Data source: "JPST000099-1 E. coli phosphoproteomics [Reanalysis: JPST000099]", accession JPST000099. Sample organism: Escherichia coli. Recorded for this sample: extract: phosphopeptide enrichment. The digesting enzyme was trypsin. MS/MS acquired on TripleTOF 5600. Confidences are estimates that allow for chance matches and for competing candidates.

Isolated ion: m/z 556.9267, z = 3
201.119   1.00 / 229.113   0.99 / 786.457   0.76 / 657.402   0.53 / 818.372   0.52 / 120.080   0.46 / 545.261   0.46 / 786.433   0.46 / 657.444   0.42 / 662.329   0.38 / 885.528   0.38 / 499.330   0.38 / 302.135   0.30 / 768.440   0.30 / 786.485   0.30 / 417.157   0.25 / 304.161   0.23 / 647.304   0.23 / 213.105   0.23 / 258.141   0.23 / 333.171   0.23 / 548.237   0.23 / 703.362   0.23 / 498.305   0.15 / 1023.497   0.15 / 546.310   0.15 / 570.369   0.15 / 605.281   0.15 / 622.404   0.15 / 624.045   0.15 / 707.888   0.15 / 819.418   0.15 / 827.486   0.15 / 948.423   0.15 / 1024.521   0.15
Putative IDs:
1) SDVM[Oxidation]VVGFDGTPDGEK (0.90)
Modified residues: oxidation on M4; Elemental formula: C70H109N17O28S; Mass error: +14.0 ppm; Share of listed intensity explained: 20%; Bonds covered: 5 of 15; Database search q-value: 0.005; From protein: Ribose import binding protein RbsB (rbsB, P02925); Position in protein: 232-247; Species: Escherichia coli; Observed mass: 1667.758 Da; Residues whose order the peaks leave open: S1-V3, M4-V5, G7-T11, P12-D13, G14-K16
Marked peaks:
120.080,immonium F
258.141,y2-H2O+
302.135,b3+
333.171,y3+
545.261,y5+
548.237,b5+
647.304,b6+
948.423,b9-H2O+